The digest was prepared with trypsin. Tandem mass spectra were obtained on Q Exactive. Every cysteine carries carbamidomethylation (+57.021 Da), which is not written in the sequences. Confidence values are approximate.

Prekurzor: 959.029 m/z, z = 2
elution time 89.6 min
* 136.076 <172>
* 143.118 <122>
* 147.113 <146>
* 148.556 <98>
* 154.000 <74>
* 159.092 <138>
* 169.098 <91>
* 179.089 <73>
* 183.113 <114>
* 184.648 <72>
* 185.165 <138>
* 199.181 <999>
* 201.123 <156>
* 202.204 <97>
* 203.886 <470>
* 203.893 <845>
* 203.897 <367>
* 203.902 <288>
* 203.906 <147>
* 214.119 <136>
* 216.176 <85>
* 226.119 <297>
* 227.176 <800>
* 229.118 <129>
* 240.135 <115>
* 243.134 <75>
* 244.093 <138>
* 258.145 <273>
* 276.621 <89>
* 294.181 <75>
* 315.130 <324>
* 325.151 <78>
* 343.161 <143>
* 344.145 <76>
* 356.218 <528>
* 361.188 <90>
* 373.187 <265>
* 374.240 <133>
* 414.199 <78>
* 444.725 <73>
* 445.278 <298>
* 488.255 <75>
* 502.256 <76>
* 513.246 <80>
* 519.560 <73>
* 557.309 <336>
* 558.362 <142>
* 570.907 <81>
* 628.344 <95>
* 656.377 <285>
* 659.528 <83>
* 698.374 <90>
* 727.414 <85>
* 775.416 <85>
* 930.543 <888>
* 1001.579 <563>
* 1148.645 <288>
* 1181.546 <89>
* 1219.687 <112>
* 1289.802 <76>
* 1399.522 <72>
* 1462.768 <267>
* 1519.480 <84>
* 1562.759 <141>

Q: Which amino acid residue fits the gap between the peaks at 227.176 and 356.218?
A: The gap is 129.042, which matches glutamate (E), residue mass 129.043.

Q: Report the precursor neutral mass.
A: With 1.00728 as the proton mass, (m/z − 1.00728) × 2 = 1916.043 Da.

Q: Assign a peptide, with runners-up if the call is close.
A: LIEVNEAFAPQFLAVQK (confidence 0.99)

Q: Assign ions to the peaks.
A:
199.181: a2
930.543: y8
227.176: b2
1001.579: y9
356.218: b3
557.309: int PQFLA
315.130: int NEA
445.278: y4
226.119: int PQ
1148.645: y10
656.377: int PQFLAV
258.145: y2-NH3
1462.768: y13
373.187: int PQF
201.123: int EV-CO
147.113: y1
343.161: int EVN
558.362: y5
244.093: int NE
214.119: int VN
374.240: y3
229.118: int EV
1219.687: y11
169.098: int AP
698.374: b6
414.199: int VNEA
325.151: int EVN-H2O
243.134: int IE

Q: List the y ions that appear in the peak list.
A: y1, y3, y4, y5, y8, y9, y10, y11 and y13.

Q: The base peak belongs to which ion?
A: The signal at m/z 199.181 is annotated a2: the first 2 residues (LI), charge 1+, minus CO.

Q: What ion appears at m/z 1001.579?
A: The peak at m/z 1001.579 belongs to y9, i.e. the last 9 residues (APQFLAVQK), charge 1+.

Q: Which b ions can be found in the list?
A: b2, b3 and b6.